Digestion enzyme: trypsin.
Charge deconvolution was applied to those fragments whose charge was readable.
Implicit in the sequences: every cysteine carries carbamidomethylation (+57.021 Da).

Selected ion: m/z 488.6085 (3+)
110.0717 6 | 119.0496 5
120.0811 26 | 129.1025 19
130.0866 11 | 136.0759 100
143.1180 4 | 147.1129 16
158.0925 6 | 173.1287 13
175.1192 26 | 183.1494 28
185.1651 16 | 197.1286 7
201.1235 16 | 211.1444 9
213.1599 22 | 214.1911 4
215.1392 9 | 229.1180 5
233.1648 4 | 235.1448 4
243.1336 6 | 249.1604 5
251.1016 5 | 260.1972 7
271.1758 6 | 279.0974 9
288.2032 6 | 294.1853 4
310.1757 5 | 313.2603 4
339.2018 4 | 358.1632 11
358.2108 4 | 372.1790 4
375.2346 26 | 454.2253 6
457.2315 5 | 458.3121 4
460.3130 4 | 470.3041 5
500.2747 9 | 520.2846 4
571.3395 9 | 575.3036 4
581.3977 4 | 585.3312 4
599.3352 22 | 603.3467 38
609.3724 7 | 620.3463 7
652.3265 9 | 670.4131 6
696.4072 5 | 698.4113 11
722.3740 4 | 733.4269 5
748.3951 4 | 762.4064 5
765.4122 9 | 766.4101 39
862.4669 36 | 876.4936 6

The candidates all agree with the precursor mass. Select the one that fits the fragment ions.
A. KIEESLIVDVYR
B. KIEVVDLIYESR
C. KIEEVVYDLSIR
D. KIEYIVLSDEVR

Choice C (KIEEVVYDLSIR).

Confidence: confident
Ion assignments: 136.08 imm. Y | 766.41 y_6 | 603.35 y_5 | 175.12 y_1 | 375.23 y_3 | 599.34 b_5 | 201.12 int LS | 173.13 int LS-CO | 698.41 b_6 | 358.16 int EEV | 279.10 int YD | 215.14 int IE-CO | 500.27 b_4 | 243.13 int IE | 670.41 a_6 | 271.18 y_2-NH3 | 288.20 y_2 | 158.09 y_1-NH3 | 470.30 y_4-H2O | 457.23 int EEVV | 229.12 int EV | 251.10 int YD-CO | 585.33 y_5-H2O | 358.21 y_3-NH3 | 372.18 int IEE | 748.40 y_6-H2O | 214.19 a_2